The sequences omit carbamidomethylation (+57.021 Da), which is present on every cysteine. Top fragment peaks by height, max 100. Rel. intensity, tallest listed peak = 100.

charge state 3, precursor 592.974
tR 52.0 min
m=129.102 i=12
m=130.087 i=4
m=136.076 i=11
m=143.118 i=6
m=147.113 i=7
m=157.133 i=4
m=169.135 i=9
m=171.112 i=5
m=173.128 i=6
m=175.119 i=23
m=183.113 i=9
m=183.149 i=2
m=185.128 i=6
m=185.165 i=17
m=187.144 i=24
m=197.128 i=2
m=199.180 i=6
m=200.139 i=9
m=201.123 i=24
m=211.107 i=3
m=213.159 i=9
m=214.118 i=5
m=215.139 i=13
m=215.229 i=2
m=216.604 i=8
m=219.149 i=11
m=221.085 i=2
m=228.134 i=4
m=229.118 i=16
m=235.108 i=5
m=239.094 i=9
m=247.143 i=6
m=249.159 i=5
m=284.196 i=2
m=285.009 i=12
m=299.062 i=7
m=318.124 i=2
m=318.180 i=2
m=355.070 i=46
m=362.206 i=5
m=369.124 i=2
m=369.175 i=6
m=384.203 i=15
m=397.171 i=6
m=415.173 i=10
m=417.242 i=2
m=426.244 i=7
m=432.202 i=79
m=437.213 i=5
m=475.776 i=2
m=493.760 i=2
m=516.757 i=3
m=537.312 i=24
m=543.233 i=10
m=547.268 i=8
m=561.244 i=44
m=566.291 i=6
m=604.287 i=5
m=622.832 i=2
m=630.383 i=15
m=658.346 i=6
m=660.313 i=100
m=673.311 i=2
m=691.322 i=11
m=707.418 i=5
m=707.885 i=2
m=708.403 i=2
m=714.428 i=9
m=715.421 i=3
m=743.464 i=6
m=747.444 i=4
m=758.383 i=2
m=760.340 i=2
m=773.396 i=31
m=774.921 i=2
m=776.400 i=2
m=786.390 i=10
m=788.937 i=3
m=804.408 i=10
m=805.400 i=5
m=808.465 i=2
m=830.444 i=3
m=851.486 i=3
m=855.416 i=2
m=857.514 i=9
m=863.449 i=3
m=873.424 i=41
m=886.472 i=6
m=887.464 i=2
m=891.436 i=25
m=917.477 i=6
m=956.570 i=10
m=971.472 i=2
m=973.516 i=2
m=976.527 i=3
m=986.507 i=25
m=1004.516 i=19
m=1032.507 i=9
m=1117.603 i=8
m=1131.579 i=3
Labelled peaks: y1 +R at 175.119 | y3 +PC at 432.202 | y3++ at 216.604 | y4 +E at 561.244 | y5 +V at 660.313 | y6 +I at 773.396 | y7 +L at 886.472 | y8 +S at 973.516 | b2 +VF at 247.143 | b3 +H at 384.203 | b4 +Y at 547.268 | b5 +G at 604.287 | b6 +S at 691.322 | b7 +I at 804.408 | b8 +S at 891.436 | b9 +L at 1004.516 | b10 +I at 1117.603 | y2-NH3 at 318.124 | y3-NH3 at 415.173 | y4-H2O at 543.233 | b6-H2O at 673.311 | b7-H2O at 786.390 | b8-H2O at 873.424 | b8-H2O++ at 437.213 | b9-H2O at 986.507 | b9-H2O++ at 493.760 | a2 at 219.149 | a9 at 976.527 | int. SI-CO at 173.128 | int. SI-H2O at 183.113 | int. IV-CO at 185.165 | int. SI at 201.123 | int. VE-H2O at 211.107 | int. IV at 213.159 | int. VE at 229.118 | Y immonium at 136.076
Call: VFHYGSISLIVEPCR
How sure: 0.99
Alternative assignments: none found
Elemental formula: C81H125N21O22S | Intensity explained: 61% | Backbone bonds with an ion: 12 of 14 | Neutral mass: 1775.900 Da | Order not fixed by the main ion series: V1-F2, P13-C14

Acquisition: Conditions of this sample: organism: Frankia alni; strain: ACN14a. The enzyme used for digestion was trypsin. The instrument was Q Exactive HF.